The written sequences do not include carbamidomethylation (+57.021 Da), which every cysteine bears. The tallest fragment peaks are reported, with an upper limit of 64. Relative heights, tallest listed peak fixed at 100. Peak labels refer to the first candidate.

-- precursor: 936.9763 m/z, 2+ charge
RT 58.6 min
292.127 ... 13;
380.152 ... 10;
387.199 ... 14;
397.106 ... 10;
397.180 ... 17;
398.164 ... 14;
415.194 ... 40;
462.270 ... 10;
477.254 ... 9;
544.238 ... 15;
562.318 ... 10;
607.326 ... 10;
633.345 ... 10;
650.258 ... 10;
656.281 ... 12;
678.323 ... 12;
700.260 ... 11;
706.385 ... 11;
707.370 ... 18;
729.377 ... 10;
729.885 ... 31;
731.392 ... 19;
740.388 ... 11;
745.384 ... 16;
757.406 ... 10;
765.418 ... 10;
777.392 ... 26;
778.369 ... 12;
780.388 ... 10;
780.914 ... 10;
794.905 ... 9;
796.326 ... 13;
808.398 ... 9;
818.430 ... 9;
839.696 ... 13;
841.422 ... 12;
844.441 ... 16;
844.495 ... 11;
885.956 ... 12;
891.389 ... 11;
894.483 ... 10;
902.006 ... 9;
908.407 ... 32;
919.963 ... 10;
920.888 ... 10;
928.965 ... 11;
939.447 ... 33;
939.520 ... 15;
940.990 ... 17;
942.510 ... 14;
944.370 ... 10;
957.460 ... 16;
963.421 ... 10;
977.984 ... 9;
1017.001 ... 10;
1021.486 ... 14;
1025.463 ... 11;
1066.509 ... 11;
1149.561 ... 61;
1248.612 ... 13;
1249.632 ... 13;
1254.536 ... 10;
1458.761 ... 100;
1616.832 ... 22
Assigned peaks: y8 908.407, y9 +I 1021.486, y10 +Q 1149.561, y11 +V 1248.612, y13 +PL 1458.761, y13^2 729.885, y15 +GT 1616.832, y16^2 +A 844.441, b5 415.194, y8-NH3 891.389, b5-H2O 397.180, b5-NH3 398.164, b7-H2O 607.326, b8-H2O 706.385, b8-NH3 707.370, a5 387.199
Best match: NAAGTPLVQILSMSEGER
ID confidence: 90%
Alternatives: -
Modifications: none | Monoisotopic mass: 1871.9411 Da | Matched intensity: 42% | Bond coverage: 7 of 17 | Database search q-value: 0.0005 | Stretches of unproven order: N1-A2, G4-T5, P6-L7, L11-R18

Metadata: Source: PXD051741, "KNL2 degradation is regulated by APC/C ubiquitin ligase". Organism of origin: Arabidopsis thaliana. Conditions of this sample: extract: IgG bead affinity purification, in-gel tryptic digest. Protease: trypsin. Recorded on maXis.